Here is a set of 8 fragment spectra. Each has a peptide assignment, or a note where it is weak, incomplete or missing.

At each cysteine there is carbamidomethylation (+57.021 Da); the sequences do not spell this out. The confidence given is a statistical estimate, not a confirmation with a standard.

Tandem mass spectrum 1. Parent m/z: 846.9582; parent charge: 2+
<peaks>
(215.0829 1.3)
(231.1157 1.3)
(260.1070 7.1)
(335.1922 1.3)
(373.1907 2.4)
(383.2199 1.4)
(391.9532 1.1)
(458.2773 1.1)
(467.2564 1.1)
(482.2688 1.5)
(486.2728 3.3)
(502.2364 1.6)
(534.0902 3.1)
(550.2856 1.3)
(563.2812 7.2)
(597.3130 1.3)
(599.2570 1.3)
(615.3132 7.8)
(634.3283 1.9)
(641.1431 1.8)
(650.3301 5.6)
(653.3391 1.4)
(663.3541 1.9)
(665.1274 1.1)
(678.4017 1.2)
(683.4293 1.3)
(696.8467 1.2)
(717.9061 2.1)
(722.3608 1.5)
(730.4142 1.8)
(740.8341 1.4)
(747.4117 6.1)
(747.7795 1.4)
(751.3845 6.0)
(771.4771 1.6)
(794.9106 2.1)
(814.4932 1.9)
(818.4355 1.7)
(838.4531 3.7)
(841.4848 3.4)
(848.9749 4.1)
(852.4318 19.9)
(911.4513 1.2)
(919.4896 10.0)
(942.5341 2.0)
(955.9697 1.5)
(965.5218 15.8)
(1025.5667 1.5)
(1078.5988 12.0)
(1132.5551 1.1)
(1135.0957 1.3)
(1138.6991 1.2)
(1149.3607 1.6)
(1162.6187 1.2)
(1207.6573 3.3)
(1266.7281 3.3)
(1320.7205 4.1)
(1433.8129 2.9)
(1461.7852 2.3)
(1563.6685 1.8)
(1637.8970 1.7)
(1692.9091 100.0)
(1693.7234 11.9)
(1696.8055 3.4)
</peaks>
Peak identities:
mz,ion
335.1922,y3 +TSK
650.3301,y5 +DK(+72.02)
751.3845,y6 +T
852.4318,y7 +T
965.5218,y8 +I
1078.5988,y9 +I
1320.7205,y11 +LE
1433.8129,y12 +L
260.1070,b2 +MQ
373.1907,b3 +L
486.2728,b4 +L
615.3132,b5 +E
841.4848,b7 +II
942.5341,b8 +T
597.3130,b5-H2O
1025.5667,b9-H2O
458.2773,a4
838.4531,p-NH3 2+
1692.9091,p
Potential peptides:
- MQLLEIITTDK(+72.02)TSK	moderate

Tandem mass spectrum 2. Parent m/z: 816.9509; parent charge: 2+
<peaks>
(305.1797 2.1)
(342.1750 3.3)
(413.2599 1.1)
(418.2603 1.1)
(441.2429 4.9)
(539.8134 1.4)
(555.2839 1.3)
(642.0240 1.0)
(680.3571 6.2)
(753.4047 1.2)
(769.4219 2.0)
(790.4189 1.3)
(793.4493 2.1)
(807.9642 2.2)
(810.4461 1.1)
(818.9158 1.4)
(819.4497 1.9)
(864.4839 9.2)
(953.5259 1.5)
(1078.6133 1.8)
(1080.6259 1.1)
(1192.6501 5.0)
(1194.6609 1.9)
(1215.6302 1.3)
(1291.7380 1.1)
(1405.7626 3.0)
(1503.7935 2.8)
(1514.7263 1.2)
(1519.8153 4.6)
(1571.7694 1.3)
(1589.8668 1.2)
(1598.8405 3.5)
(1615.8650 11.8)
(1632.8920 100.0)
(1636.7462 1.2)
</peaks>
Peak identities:
mz,ion
305.1797,y3 +ASK
418.2603,y4 +I
680.3571,y6 +DF
793.4493,y7 +L
864.4839,y8 +A
1078.6133,y9 +K(+86.04)
539.8134,y9 2+
1192.6501,y10 +N
1291.7380,y11 +V
1405.7626,y12 +N
1519.8153,y13 +N
342.1750,b3 +INN
441.2429,b4 +V
555.2839,b5 +N
769.4219,b6 +K(+86.04)
953.5259,b8 +AL
1215.6302,b10 +DF
1632.8920,p
Potential peptides:
- INNVNK(+86.04)ALDFIASK	strong
Monoisotopic mass: 1631.8883 Da | Mass error: -0.6 ppm | From protein: Alpha-actinin-4 (Actn4, P57780) | Protein positions: 110-123

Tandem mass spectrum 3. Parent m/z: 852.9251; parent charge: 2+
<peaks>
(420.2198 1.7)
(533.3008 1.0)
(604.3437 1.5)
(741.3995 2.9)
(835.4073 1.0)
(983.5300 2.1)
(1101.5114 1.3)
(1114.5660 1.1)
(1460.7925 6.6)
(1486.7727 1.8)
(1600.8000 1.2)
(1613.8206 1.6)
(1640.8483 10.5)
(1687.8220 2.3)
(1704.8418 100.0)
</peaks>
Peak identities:
mz,ion
420.2198,y4
533.3008,y5 +L
604.3437,y6 +A
741.3995,y7 +H
983.5300,y9 +EL
1114.5660,y10 +M
1486.7727,y13 +ASK(+86.04)
1101.5114,b9
1704.8418,p
Potential peptides:
- M(+15.99)AASK(+86.04)MELHALSTGR	very weak

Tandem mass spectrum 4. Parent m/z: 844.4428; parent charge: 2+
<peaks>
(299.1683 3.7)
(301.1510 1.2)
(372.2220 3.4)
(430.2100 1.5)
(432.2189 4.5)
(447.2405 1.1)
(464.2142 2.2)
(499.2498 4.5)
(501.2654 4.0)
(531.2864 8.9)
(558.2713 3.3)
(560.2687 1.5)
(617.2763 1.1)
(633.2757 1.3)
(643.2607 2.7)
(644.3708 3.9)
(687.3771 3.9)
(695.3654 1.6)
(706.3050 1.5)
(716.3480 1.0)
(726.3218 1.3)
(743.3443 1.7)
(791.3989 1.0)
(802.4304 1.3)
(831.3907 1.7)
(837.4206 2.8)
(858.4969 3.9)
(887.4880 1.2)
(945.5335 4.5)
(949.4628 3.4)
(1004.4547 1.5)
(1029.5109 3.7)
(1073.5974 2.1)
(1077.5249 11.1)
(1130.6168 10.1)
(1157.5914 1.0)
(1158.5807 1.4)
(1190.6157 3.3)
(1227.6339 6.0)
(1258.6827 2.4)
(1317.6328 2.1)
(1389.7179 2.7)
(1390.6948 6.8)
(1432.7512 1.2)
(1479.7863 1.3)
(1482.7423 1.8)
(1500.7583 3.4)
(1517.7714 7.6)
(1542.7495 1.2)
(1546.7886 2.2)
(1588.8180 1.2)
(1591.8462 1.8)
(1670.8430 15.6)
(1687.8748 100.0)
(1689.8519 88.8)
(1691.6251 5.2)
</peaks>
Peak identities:
mz,ion
432.2189,y3 +QER
531.2864,y4 +V
644.3708,y5 +I
858.4969,y6 +K(+86.04)
945.5335,y7 +S
1073.5974,y8 +Q
1130.6168,y9 +G
1258.6827,y10 +Q
1389.7179,y11 +M
695.3654,y11 2+
1517.7714,y12 +Q
1588.8180,y13 +A
299.1683,b3 +VAQ
430.2100,b4 +M
558.2713,b5 +Q
743.3443,b7 +GQ
1157.5914,b10 +SK(+86.04)I
1500.7583,y12-NH3
726.3218,b7-NH3
1687.8748,p
Potential peptides:
- VAQMQGQSK(+86.04)IVQER	strong
Monoisotopic mass: 1686.8723 Da | Mass error: -0.7 ppm | From protein: Cytochrome P450 7B1 (Cyp7b1, Q60991) | Protein positions: 252-265

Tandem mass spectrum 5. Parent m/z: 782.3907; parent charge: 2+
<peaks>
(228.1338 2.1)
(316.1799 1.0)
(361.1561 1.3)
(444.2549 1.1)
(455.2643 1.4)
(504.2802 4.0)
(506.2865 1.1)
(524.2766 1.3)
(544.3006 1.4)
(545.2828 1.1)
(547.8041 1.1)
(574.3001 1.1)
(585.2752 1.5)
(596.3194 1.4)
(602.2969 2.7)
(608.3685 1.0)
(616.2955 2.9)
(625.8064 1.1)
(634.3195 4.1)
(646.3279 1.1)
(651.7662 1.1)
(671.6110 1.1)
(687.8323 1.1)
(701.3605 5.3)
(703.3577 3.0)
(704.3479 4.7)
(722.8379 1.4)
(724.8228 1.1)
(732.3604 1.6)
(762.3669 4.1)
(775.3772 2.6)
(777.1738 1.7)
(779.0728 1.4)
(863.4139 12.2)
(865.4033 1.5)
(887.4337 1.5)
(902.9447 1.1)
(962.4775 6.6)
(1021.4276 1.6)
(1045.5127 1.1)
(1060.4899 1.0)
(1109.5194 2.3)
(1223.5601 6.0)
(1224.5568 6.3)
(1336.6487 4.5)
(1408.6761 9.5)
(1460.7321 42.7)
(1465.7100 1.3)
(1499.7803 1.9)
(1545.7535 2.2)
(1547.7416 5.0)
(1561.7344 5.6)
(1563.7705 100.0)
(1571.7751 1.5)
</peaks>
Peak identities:
mz,ion
504.2802,y3 +DK(+86.04)R
762.3669,y5 +EE
863.4139,y6 +T
962.4775,y7 +V
1109.5194,y8 +M(+15.99)
1223.5601,y9 +N
1336.6487,y10 +I
704.3479,y11 2+ +A
228.1338,b3 +GVA
455.2643,b5 +IN
602.2969,b6 +M(+15.99)
701.3605,b7 +V
1060.4899,b10 +TEE
616.2955,y4-NH3
585.2752,b6-NH3
574.3001,a6
1563.7705,p
361.1561,int(NM(+15.99)V)
1224.5568,y9 isotope
Potential peptides:
- GVAINM(+15.99)VTEEDK(+86.04)R	strong
Monoisotopic mass: 1562.7610 Da | Mass error: +3.7 ppm | From protein: Eukaryotic initiation factor 4A-I (Eif4a1, P60843) | Protein positions: 370-382

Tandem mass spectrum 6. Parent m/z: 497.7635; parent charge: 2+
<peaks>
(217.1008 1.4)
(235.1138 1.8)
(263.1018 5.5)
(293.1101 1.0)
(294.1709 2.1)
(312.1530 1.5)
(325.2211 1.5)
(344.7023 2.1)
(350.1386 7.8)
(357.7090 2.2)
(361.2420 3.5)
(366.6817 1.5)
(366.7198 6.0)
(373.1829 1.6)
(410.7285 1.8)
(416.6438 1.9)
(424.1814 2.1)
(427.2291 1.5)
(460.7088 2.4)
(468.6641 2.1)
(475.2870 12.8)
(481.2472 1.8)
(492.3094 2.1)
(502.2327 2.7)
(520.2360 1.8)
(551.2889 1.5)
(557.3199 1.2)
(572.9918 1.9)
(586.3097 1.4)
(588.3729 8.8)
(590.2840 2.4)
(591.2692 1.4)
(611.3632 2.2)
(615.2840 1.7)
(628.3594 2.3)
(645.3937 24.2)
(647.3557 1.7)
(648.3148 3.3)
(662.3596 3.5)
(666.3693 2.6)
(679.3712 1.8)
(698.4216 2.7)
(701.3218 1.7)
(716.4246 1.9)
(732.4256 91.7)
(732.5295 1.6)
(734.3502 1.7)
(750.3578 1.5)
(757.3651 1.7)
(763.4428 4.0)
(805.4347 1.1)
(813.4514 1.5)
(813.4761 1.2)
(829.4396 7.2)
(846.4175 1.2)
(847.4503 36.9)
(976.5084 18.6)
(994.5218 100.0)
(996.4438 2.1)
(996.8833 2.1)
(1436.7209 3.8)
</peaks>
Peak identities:
mz,ion
361.2420,y2 +K(+86.04)K
475.2870,y3 +N
588.3729,y4 +L
645.3937,y5 +G
732.4256,y6 +S
366.7198,y6 2+
847.4503,y7 +D
263.1018,b2 +FD
350.1386,b3 +S
520.2360,b5 +GL
628.3594,y5-NH3
357.7090,y6-H2O 2+
829.4396,y7-H2O
502.2327,b5-H2O
994.5218,p
Potential peptides:
- FDSGLNK(+86.04)K	moderate
- FDSGLNKK(+86.04)	very weak
The peaks do not settle the modification site.
From protein: Sodium/potassium-transporting ATPase subunit beta-3 (Atp1b3, P97370) | Protein positions: 236-243

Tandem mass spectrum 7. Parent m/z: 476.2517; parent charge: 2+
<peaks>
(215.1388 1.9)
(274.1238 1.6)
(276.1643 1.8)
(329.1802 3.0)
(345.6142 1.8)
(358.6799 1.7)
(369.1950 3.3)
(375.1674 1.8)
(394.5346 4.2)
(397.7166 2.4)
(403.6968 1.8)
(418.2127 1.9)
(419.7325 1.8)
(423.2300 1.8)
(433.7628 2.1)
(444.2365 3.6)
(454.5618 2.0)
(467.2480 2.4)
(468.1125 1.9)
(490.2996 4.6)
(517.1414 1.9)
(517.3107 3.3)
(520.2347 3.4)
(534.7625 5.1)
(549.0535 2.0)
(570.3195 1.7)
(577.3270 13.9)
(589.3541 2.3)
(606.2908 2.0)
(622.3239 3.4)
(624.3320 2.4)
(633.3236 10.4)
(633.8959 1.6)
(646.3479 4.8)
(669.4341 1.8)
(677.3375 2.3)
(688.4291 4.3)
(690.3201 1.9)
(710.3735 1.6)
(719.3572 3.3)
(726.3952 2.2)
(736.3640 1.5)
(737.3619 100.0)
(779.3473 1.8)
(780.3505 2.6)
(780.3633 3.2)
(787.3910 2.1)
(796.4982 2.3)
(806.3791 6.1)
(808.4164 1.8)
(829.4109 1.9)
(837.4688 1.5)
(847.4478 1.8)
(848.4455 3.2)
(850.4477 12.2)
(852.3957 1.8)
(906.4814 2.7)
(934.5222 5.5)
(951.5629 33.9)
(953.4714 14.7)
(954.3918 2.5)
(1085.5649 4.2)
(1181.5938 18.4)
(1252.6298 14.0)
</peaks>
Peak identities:
mz,ion
276.1643,y2 +TR
490.2996,y3 +K(+86.04)
577.3270,y4 +S
737.3619,y5 +C
850.4477,y6 +L
215.1388,b2 +TL
375.1674,b3 +C
719.3572,y5-H2O
467.2480,p-H2O 2+
Potential peptides:
- TLCSK(+86.04)TR	strong
Monoisotopic mass: 950.4855 Da | Mass error: +3.5 ppm | From protein: Lysophosphatidic acid phosphatase type 6 (Acp6, Q8BP40) | Protein positions: 406-412

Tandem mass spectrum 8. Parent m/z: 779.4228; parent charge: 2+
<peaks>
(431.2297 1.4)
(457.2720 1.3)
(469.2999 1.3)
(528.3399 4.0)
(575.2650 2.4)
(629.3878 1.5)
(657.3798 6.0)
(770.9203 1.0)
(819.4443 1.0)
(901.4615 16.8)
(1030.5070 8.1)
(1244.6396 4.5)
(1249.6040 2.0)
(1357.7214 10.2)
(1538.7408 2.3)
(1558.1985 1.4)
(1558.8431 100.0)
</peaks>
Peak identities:
mz,ion
901.4615,y9
1030.5070,y10 +E
1244.6396,y11 +K(+86.04)
1357.7214,y12 +I
528.3399,b4
657.3798,b5 +E
629.3878,a5
Potential peptides:
- SIIK(+86.04)EPESAAEAVK	weak

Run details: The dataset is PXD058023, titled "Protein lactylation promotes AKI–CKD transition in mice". Sample from Mus musculus. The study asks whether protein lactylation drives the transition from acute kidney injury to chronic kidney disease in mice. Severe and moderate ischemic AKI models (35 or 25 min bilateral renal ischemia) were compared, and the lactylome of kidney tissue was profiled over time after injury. The digesting enzyme was trypsin. The data come from timsTOF Pro. These are deconvoluted peaks, so an ion of higher charge, the precursor included, can appear at its 1+ m/z.